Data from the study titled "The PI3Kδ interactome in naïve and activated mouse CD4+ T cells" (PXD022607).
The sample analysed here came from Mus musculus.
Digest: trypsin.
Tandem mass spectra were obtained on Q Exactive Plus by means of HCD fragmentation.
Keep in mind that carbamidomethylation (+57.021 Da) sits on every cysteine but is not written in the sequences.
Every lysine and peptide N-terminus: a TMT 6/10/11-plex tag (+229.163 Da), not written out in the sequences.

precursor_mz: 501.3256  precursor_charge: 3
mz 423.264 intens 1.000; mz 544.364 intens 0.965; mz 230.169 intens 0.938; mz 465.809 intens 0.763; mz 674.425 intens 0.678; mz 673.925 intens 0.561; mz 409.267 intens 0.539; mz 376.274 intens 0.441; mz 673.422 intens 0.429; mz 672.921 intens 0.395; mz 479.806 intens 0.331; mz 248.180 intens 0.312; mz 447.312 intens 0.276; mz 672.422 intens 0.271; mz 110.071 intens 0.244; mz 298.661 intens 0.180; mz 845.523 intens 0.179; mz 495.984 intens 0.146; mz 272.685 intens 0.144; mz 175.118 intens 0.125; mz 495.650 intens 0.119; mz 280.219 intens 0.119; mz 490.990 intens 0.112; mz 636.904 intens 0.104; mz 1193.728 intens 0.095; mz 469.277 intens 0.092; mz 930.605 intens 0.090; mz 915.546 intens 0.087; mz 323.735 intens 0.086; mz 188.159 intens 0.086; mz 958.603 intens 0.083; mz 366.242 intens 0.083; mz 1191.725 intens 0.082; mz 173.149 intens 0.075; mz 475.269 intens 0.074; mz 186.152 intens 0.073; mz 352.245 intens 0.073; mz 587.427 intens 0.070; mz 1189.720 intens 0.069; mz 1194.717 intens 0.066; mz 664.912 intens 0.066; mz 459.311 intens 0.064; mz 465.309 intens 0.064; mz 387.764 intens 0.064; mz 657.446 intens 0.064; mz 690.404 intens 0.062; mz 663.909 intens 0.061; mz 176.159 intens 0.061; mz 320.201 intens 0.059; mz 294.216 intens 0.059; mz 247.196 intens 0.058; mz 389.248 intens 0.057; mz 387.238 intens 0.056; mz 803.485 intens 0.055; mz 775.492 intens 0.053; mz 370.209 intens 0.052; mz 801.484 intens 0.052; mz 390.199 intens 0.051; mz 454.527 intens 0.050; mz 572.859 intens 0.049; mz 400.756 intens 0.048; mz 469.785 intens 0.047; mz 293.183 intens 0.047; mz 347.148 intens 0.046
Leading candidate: KSGNLPAK, probability 0.99
Elemental formula: C59[13C]12H123N14[15N]3O17
Monoisotopic mass: 1500.9596 Da
Mass error: -3.1 ppm
Explained intensity: 42%
Cleavages seen: 6 of 7
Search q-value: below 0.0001
Taxon: Mus musculus
Measured neutral mass: 1500.955 Da
Peak labels: 423.264 (b4(2+)) | 544.364 (y3) | 230.169 (intact tag) | 376.274 (y1) | 479.806 (b5(2+)) | 447.312 (y2) | 845.523 (b4) | 495.984 (prec-17(3+) iso1) | 272.685 (y3(2+)) | 495.650 (prec-17(3+)) | 930.605 (a5) | 915.546 (y7) | 958.603 (b5) | 366.242 (b3(2+)) | 587.427 (b1) | 657.446 (y4) | 294.216 (b1(2+))